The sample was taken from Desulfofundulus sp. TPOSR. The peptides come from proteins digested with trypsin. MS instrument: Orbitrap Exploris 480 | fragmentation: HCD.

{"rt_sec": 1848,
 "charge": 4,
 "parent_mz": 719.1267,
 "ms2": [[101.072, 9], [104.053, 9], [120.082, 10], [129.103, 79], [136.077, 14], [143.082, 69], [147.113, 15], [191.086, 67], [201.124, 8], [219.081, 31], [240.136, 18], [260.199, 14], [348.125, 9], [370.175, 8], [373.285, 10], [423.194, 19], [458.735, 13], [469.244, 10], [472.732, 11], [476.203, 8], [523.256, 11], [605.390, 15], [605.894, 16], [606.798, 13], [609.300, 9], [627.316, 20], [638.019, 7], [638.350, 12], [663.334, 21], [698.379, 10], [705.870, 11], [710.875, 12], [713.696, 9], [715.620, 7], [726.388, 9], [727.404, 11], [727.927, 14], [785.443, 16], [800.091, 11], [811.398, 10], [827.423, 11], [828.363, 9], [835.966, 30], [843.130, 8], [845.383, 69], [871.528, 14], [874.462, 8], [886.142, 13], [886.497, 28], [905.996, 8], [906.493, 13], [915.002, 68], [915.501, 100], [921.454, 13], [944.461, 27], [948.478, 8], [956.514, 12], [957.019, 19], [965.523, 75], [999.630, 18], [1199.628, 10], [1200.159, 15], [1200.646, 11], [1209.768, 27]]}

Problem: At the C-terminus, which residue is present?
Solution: K (lysine).

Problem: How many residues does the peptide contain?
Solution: Residue count: 26.

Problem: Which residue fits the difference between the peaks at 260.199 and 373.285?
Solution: The gap amounts to 113.086; the matching residue is leucine or isoleucine (L/I) at residue mass 113.084.

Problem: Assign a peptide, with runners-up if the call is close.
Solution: SMEKPGTNVTGTTDMNPIKEQLQLLK
P(correct): 0.99

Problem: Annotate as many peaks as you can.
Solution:
- 147.113: y1
- 260.199: y2
- 373.285: y3
- 871.528: y7
- 999.630: y8
- 1209.768: y10
- 605.390: y10++
- 727.927: y12++
- 785.443: y13++
- 835.966: y14++
- 886.497: y15++
- 915.002: y16++
- 965.523: y17++
- 1199.628: y22++
- 800.091: y22+++
- 219.081: b2
- 348.125: b3
- 845.383: b8
- 423.194: b8++
- 944.461: b9
- 472.732: b9++
- 523.256: b10++
- 129.103: y1-H2O
- 905.996: y16-H2O++
- 906.493: y16-NH3++
- 956.514: y17-H2O++
- 957.019: y17-NH3++
- 828.363: b8-NH3
- 191.086: a2
- 201.124: internal VT
- 370.175: internal PGTN
- 469.244: internal PGTNV
- 101.072: immonium Q
- 104.053: immonium M
- 605.894: y10++ M+1
- 915.501: y16++ M+1

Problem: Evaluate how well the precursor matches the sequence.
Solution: Against the calculated m/z of 719.1241, the error is +3.6 ppm.

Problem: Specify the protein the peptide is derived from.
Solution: Putative ABC transport system substrate-binding protein (SAMN02745219_02680, A0A1M6JRJ3, Desulfofundulus thermosubterraneus), residues 136 to 161.

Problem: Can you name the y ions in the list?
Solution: y1, y2, y3, y7, y8, y10, y12, y13, y14, y15, y16, y17 and y22.

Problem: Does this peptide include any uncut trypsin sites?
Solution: 1 in total, after K19.